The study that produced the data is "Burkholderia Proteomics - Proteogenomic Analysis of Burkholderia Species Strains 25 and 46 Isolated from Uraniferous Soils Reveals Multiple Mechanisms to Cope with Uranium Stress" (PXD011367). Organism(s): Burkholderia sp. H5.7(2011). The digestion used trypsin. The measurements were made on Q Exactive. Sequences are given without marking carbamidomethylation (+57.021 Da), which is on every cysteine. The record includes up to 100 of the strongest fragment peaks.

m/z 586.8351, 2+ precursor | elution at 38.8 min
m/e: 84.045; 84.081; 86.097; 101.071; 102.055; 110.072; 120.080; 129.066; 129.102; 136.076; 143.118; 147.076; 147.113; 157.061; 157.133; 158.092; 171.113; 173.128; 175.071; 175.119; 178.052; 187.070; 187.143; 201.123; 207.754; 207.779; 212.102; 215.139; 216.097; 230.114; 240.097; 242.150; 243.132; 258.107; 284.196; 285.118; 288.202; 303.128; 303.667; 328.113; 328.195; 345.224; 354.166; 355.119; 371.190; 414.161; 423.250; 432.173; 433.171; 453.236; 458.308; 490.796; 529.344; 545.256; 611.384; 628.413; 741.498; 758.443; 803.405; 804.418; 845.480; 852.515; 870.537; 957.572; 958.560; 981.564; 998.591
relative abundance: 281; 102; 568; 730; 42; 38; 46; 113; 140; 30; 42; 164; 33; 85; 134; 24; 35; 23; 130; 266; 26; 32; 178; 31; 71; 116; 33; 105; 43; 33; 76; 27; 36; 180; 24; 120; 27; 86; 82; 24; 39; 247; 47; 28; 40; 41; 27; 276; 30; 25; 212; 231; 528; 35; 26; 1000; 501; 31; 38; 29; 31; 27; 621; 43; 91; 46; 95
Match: SSQEIVALGLR
P(correct): 65%
Other contenders: SSQELVALGLR - 30%
These differ only by I and L, which have the same mass.
Observed mass: 1171.656 Da
Peak labels, assuming the first: 628.413 = y6, 101.071 = Q immonium, 870.537 = y8, 86.097 = L/I immonium, 529.344 = y5, 741.498 = y7, 84.045 = E-18 immonium, 432.173 = b4, 175.119 = y1, 345.224 = y3, 490.796 = y9-18(2+), 458.308 = y4, 258.107 = internal QE, 147.076 = a2, 175.071 = b2, 285.118 = b3-18, 215.139 = internal EI-28, 998.591 = y9, 303.128 = b3, 157.061 = b2-18, 240.097 = internal QE-18, 981.564 = y9-17, 216.097 = internal SQ, 143.118 = internal VA-28, 102.055 = E immonium, 414.161 = b4-18, 371.190 = internal QEI, 328.195 = y3-17, 243.132 = internal EI, 171.113 = internal VA, 545.256 = b5, 230.114 = internal QE-28, 242.150 = internal ALG, 288.202 = y2, 611.384 = y6-17, 158.092 = y1-17, 284.196 = internal IVA